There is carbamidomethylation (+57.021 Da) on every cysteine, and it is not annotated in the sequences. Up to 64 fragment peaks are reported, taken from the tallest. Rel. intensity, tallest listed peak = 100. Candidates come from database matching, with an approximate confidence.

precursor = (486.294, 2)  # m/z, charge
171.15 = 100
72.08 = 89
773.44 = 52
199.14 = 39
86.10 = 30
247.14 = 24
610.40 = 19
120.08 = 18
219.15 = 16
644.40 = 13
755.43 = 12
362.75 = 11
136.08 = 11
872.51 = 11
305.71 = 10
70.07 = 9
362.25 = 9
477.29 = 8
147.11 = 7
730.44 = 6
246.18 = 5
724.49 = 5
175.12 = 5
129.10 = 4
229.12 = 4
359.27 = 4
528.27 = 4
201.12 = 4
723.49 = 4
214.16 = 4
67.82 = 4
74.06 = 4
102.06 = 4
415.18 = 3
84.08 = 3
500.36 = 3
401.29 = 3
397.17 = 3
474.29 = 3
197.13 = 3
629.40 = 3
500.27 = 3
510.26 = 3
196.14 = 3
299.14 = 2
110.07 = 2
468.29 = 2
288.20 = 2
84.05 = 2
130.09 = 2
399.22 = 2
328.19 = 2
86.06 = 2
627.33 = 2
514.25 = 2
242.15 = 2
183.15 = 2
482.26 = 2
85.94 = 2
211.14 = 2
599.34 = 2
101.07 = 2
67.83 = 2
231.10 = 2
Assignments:
* 147.11 = y1 +K
* 246.18 = y2 +V
* 359.27 = y3 +I
* 474.29 = y4 +D
* 644.40 = y6 +GL
* 773.44 = y7 +E
* 872.51 = y8 +V
* 199.14 = b2 +VV
* 328.19 = b3 +E
* 129.10 = y1-H2O
* 130.09 = y1-NH3
* 755.43 = y7-H2O
* 171.15 = a2
* 201.12 = VE-CO internal
* 229.12 = VE internal
* 399.22 = VEGL internal
* 415.18 = EGLD internal
* 72.08 = immonium V
* 84.05 = immonium E-H2O
* 84.08 = immonium K-NH3
* 86.10 = immonium L/I
* 102.06 = immonium E
Sequence: VVEGLDIVK (secure)
PTMs: none
Elemental formula: C44H78N10O14
Matched intensity: 64%
Bond coverage: 7 of 8
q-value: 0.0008
Source protein: Peptidyl-prolyl cis-trans isomerase (WBGene00304854, A0A8R1V7R6)
Location: 139-147
Species: Pristionchus pacificus
Measured neutral mass: 970.573 Da
Stretches of unproven order: G4-L5

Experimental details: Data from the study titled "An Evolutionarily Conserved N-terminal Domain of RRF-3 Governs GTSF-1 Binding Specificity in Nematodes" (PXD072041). Species listed for the study: Caenorhabditis briggsae and Pristionchus pacificus. The study tests whether the nematode GTSF-1 binds the RNA-dependent RNA polymerase RRF-3, rather than PIWI, across nematode species, and maps the binding domain. Immunoprecipitation with mass spectrometry of GTSF-1 from gravid adult lysates of C. briggsae and P. pacificus was compared with rabbit IgG control pull-downs or gtsf-1 deletion animals, with 4 biological replicates. Protein digestion was performed with trypsin. How were the spectra acquired? On Q Exactive Plus, using HCD.